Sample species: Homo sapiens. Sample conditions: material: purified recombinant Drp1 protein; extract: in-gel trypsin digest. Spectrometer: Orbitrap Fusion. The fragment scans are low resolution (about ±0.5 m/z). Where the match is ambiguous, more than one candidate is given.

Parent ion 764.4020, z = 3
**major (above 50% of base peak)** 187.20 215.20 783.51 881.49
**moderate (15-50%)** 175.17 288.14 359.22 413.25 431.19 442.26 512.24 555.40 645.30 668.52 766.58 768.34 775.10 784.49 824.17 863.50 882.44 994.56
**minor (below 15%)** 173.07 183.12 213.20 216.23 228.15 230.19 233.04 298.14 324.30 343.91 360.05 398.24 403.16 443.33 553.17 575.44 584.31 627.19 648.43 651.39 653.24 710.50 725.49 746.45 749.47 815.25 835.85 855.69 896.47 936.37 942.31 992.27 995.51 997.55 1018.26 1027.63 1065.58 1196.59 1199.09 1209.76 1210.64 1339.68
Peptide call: TLESVDPLGGLNTIDILT[Phospho]AIR, probability 99%
Mods: phosphorylation on T18
Theoretical neutral mass: 2290.1821 Da
Neutral mass: 2290.184 Da
Order not fixed by the main ion series: T1-L2, E3-S4, V5-D6, P7-L11, I16-T18
What each peak is: {"y1": 175.17, "y2": 288.14, "y3": 359.22, "y6": 766.58, "y7": 881.49, "y8": 994.56, "y10": 1209.76, "y15++": 824.17, "b2": 215.20, "b4": 431.19, "b6": 645.30, "b12": 1196.59, "y4-H3PO4": 442.26, "y5-H3PO4": 555.40, "y6-H3PO4": 668.52, "y6-NH3": 749.47, "y7-H3PO4": 783.51, "y7-H2O": 863.50, "y8-H3PO4": 896.47, "y9-H3PO4": 997.55, "y15-H3PO4++": 775.10, "b4-H2O": 413.25, "b5-H2O": 512.24, "a2": 187.20, "y4-H3PO4 isotope": 443.33, "y7-H3PO4 isotope": 784.49, "y7 isotope": 882.44, "y8 isotope": 995.51, "y10 isotope": 1210.64}